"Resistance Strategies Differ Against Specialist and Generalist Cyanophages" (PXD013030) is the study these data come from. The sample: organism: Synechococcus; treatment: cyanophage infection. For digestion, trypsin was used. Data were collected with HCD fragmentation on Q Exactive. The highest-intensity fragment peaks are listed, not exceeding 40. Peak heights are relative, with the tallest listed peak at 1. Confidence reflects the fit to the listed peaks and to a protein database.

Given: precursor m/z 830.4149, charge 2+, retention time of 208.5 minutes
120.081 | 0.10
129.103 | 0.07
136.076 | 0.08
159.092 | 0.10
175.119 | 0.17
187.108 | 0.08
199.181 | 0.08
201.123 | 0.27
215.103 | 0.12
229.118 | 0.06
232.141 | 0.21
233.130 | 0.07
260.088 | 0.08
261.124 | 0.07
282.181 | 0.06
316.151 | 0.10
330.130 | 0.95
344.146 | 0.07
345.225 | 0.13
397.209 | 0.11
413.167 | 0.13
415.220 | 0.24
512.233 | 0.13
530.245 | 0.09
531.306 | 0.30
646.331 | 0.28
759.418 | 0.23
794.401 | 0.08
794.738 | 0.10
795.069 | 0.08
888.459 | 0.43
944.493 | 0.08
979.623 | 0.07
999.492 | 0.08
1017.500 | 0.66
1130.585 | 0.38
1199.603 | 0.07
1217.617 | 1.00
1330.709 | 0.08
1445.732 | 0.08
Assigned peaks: 175.119 is y_1; 232.141 is y_2; 345.225 is y_3; 531.306 is y_4; 646.331 is y_5; 759.418 is y_6; 888.459 is y_7; 1017.500 is y_8; 1130.585 is y_9; 1217.617 is y_10; 1330.709 is y_11; 1445.732 is y_12; 215.103 is b_2; 330.130 is b_3; 530.245 is b_5; 999.492 is y_8-H2O; 1199.603 is y_10-H2O; 512.233 is b_5-H2O; 187.108 is a_2; 201.123 is int. IS; 229.118 is int. DI; 316.151 is int. DIS; 344.146 is int. DDI; 159.092 is imm(W)
Matches:
- VDDISLEEIDWLGR 99%
Theoretical neutral mass: 1658.8152 Da; Precursor mass error: +0.0 ppm; Explained intensity: 80%; Backbone bonds with an ion: 12 of 13; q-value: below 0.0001; Measured neutral mass: 1658.815 Da; Residues whose order the peaks leave open: V1-D2